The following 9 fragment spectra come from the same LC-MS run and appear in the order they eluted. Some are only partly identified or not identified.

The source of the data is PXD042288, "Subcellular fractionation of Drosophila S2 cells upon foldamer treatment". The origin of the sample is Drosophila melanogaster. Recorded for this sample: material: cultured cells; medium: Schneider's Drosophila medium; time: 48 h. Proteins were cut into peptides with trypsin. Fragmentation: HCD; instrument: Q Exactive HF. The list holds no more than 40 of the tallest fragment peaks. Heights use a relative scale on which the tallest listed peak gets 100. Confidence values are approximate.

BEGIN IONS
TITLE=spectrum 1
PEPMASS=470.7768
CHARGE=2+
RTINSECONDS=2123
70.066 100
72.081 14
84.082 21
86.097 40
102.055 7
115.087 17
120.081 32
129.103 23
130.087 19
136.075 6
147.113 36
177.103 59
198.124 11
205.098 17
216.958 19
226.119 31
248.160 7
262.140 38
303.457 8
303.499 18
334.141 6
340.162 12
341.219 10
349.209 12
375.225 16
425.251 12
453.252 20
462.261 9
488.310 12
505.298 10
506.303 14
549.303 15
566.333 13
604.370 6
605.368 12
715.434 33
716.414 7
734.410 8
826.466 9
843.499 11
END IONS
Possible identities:
* PQNLLIDK | 0.99
Modifications: none | Formula: C42H73N11O13 | Share of listed intensity explained: 64% | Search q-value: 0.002
Fragment matches:
* 70.066 = immonium P
* 84.082 = immonium K-NH3
* 86.097 = immonium L/I
* 129.103 = y1-H2O
* 130.087 = y1-NH3
* 147.113 = y1
* 198.124 = a2
* 226.119 = b2
* 262.140 = y2
* 340.162 = b3
* 341.219 = NLL internal
* 375.225 = y3
* 425.251 = a4
* 453.252 = b4
* 462.261 = parent-NH3^2+
* 488.310 = y4
* 549.303 = b5-NH3
* 566.333 = b5
* 715.434 = y6
* 826.466 = y7-NH3
* 843.499 = y7

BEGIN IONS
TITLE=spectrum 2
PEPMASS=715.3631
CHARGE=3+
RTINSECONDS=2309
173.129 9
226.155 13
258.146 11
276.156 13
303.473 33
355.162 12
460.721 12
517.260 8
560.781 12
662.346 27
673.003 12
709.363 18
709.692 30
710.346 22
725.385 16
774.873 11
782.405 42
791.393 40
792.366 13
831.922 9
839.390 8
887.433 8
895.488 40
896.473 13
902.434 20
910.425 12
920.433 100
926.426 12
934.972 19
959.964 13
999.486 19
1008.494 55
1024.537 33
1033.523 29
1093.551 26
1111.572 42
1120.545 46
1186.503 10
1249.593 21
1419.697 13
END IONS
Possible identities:
* KPEQIEGLESIEETREEK | 0.99
Modifications: none | Formula: C90H150N24O36 | Share of listed intensity explained: 84% | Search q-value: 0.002
Fragment matches:
* 226.155 = b2
* 258.146 = y2-H2O
* 276.156 = y2
* 355.162 = PEQ internal
* 460.721 = y7^2+
* 517.260 = y8^2+
* 560.781 = y9^2+
* 662.346 = y5
* 709.363 = parent-H2O^3+
* 709.692 = parent-NH3^3+
* 710.346 = y12^2+
* 725.385 = b6
* 774.873 = y13^2+
* 782.405 = b7
* 791.393 = y6
* 895.488 = b8
* 902.434 = y7-H2O
* 920.433 = y7
* 934.972 = b16^2+
* 959.964 = y16^2+
* 999.486 = b17^2+
* 1008.494 = y17^2+
* 1024.537 = b9
* 1033.523 = y8
* 1093.551 = b10-H2O
* 1111.572 = b10
* 1120.545 = y9
* 1249.593 = y10
* 1419.697 = y12

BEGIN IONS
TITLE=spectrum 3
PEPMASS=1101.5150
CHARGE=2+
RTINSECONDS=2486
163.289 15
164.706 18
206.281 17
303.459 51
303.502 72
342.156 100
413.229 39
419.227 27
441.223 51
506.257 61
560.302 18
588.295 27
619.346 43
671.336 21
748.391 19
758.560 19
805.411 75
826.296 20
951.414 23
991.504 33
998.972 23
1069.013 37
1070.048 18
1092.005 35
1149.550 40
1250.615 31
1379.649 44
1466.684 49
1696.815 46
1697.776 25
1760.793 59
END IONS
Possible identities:
* FGHVFM(ox)SETGTSVGEISGQSK picked at isotope +1 | 0.99
Modifications: oxidation on M6 | Formula: C94H145N25O34S | Share of listed intensity explained: 69% | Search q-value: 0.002
Fragment matches:
* 342.156 = b3
* 413.229 = a4
* 419.227 = y4
* 441.223 = b4
* 506.257 = y5
* 560.302 = a5
* 588.295 = b5
* 619.346 = y6
* 748.391 = y7
* 805.411 = y8
* 951.414 = b8
* 991.504 = y10
* 998.972 = y19^2+
* 1069.013 = parent-CH4SO^2+
* 1092.005 = parent-H2O^2+
* 1250.615 = y13
* 1379.649 = y14
* 1466.684 = y15
* 1760.793 = y17

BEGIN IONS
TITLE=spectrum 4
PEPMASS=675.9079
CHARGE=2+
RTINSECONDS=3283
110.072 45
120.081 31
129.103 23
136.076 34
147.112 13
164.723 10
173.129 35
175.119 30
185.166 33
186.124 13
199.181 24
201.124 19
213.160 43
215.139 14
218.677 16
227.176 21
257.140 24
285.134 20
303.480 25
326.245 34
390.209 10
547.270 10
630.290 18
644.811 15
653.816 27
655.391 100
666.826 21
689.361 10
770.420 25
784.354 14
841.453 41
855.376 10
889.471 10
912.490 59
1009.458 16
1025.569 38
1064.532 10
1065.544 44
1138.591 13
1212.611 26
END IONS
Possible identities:
* VLLLAADPVANVR | 0.99
Modifications: none | Formula: C61H107N17O17 | Share of listed intensity explained: 39% | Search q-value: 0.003
Fragment matches:
* 175.119 = y1
* 185.166 = a2
* 213.160 = b2
* 326.245 = b3
* 655.391 = y6
* 770.420 = y7
* 841.453 = y8
* 912.490 = y9
* 1025.569 = y10

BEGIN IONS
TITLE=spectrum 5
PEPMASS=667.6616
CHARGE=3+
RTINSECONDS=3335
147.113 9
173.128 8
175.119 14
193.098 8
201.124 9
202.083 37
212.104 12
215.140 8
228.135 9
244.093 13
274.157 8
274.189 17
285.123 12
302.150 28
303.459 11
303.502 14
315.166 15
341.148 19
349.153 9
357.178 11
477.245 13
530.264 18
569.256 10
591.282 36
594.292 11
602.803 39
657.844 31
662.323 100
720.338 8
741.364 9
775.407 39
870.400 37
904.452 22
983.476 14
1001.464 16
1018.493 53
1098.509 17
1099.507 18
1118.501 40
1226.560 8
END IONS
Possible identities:
* VW(ox)LDPNEINEIANTNSR | 0.75
Fragment matches:
* 175.119 = y1
* 202.083 = NS internal
* 212.104 = PN internal
* 228.135 = IN internal
* 244.093 = NE internal
* 274.157 = a2
* 302.150 = b2
* 341.148 = PNE internal
* 357.178 = NEI internal
* 477.245 = y4
* 530.264 = b4
* 591.282 = y5
* 662.323 = y6
* 741.364 = b6
* 775.407 = y7
* 870.400 = b7
* 904.452 = y8
* 983.476 = b8
* 1001.464 = y9-NH3
* 1018.493 = y9
* 1226.560 = b10

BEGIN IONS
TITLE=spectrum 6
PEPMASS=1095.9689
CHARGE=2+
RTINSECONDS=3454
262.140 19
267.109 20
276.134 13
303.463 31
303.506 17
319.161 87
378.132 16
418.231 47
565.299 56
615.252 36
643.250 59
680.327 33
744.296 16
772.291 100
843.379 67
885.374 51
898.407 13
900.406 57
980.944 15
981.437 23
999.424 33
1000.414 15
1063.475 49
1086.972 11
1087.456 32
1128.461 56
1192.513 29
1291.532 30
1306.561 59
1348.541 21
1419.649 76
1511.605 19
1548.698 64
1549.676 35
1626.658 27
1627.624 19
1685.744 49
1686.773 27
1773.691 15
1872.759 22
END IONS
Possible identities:
* DDFQHELNEYGYDFVGDK | 0.99
Modifications: none | Formula: C98H131N23O35 | Share of listed intensity explained: 89% | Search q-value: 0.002
Fragment matches:
* 262.140 = y2
* 267.109 = HE internal
* 276.134 = FQ internal
* 319.161 = y3
* 378.132 = b3
* 418.231 = y4
* 565.299 = y5
* 615.252 = a5
* 643.250 = b5
* 680.327 = y6
* 744.296 = a6
* 772.291 = b6
* 843.379 = y7
* 885.374 = b7
* 898.407 = y15-H2O^2+
* 900.406 = y8
* 980.944 = y16^2+
* 999.424 = b8
* 1063.475 = y9
* 1086.972 = parent-H2O^2+
* 1087.456 = parent-NH3^2+
* 1128.461 = b9
* 1192.513 = y10
* 1291.532 = b10
* 1306.561 = y11
* 1348.541 = b11
* 1419.649 = y12
* 1511.605 = b12
* 1548.698 = y13
* 1626.658 = b13
* 1685.744 = y14
* 1773.691 = b14
* 1872.759 = b15

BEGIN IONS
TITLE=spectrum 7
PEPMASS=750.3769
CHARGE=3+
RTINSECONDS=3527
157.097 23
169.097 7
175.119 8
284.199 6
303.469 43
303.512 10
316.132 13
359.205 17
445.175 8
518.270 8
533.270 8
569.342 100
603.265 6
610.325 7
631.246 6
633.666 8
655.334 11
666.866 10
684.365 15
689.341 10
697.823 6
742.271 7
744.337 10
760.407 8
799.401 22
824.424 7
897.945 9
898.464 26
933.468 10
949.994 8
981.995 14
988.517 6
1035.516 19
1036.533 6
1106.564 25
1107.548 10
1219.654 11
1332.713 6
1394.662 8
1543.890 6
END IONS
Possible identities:
* GVEPAM(ox)EWLLAHVDDPIPSR picked at isotope +1 | 0.85
* GVEPAMEW(ox)LLAHVDDPIPSR picked at isotope +1 | 0.10
Same sequence; the site is what is uncertain.
Modifications: oxidation on M6 | Formula: C100H154N26O31S | Share of listed intensity explained: 70% | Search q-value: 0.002
Fragment matches under the best match:
* 157.097 = b2
* 169.097 = PA internal
* 175.119 = y1
* 316.132 = EW internal
* 359.205 = y3
* 445.175 = EPAM(ox) internal
* 518.270 = y9^2+
* 569.342 = y5
* 610.325 = y11^2+
* 666.866 = y12^2+
* 684.365 = y6
* 744.337 = PAM(ox)EWL internal
* 799.401 = y7
* 824.424 = y14^2+
* 897.945 = y15^2+
* 898.464 = y8
* 933.468 = y16^2+
* 949.994 = y17-CH4SO^2+
* 981.995 = y17^2+
* 1035.516 = y9
* 1106.564 = y10
* 1219.654 = y11
* 1332.713 = y12

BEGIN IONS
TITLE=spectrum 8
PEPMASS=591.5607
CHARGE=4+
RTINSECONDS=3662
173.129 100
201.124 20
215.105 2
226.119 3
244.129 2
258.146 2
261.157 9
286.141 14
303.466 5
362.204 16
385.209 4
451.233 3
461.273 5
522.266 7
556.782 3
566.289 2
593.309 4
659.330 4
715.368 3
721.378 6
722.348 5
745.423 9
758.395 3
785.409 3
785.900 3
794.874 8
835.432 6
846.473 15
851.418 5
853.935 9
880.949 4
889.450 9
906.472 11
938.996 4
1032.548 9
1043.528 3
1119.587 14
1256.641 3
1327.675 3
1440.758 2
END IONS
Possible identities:
* SLADVVAHEIAHSWTGNLVTNK picked at isotope +1 | 0.99
Modifications: none | Formula: C104H164N30O33 | Share of listed intensity explained: 79% | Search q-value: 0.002
Fragment matches:
* 173.129 = a2
* 201.124 = b2
* 215.105 = DV internal
* 244.129 = y2-NH3
* 261.157 = y2
* 286.141 = ADV internal
* 362.204 = y3
* 385.209 = ADVV internal
* 451.233 = AHEI internal
* 461.273 = y4
* 593.309 = y16^3+
* 721.378 = y20^3+
* 745.423 = y7
* 785.409 = y14^2+
* 846.473 = y8
* 853.935 = y15^2+
* 880.949 = y16-NH3^2+
* 889.450 = y16^2+
* 938.996 = y17^2+
* 1032.548 = y9
* 1119.587 = y10
* 1256.641 = y11
* 1327.675 = y12
* 1440.758 = y13

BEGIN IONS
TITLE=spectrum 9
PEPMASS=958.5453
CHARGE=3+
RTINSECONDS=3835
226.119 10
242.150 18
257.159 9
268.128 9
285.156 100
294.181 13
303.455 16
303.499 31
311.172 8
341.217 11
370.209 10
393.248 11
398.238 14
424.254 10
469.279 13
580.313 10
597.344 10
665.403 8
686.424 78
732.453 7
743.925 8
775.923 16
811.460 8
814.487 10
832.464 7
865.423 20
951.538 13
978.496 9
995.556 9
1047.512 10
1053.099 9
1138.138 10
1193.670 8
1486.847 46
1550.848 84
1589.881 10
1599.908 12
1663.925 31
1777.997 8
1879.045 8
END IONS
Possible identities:
* NAVIQAGLVQTILPM(ox)LEIHQPPVVFK picked at isotope +2 | 0.85
Modifications: oxidation on M15 | Formula: C133H219N33O35S | Share of listed intensity explained: 74% | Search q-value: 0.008
Fragment matches:
* 226.119 = QP internal
* 242.150 = IQ internal
* 257.159 = a3
* 268.128 = b3-NH3
* 285.156 = b3
* 294.181 = y2
* 341.217 = VIQ internal
* 370.209 = IQAG internal
* 393.248 = y3
* 398.238 = b4
* 580.313 = b6-NH3
* 597.344 = b6
* 686.424 = y6
* 743.925 = y13-CH4SO^2+
* 775.923 = y13^2+
* 814.487 = y7
* 832.464 = y14^2+
* 951.538 = y8
* 1053.099 = y18^2+
* 1138.138 = y20^2+
* 1193.670 = y10
* 1486.847 = y13-CH4SO
* 1550.848 = y13
* 1663.925 = y14